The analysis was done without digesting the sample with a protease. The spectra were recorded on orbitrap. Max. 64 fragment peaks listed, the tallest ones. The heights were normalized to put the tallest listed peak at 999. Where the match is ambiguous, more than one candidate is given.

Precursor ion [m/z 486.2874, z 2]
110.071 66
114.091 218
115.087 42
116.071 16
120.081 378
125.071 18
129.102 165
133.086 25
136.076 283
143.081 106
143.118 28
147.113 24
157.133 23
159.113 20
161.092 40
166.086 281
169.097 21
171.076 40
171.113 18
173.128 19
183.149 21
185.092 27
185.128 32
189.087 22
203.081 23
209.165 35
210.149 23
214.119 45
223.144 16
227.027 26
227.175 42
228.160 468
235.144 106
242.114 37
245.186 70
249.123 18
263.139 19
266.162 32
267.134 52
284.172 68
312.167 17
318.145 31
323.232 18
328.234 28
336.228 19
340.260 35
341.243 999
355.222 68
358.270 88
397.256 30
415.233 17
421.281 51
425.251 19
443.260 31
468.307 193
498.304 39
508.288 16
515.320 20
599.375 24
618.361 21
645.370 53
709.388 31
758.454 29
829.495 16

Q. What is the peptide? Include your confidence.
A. AAALFTIHK, probability 99%

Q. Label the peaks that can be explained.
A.
110.071	imm(H)
115.087	a2+
120.081	imm(F)
125.071	b2-H2O+
129.102	y1-H2O+
143.081	b2+
147.113	y1+
214.119	b3+
266.162	y2-H2O+
284.172	y2+
397.256	y3+
498.304	y4+
645.370	y5+
758.454	y6+
829.495	y7+

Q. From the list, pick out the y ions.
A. y1, y2, y3, y4, y5, y6 and y7.

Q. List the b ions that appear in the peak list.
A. b2 and b3.

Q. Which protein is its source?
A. Nck-associated protein 1 (NCKAP1, Q9Y2A7), residues 1040 to 1048.

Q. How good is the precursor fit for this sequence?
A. Calculated m/z: 486.2873; error: +0.3 ppm.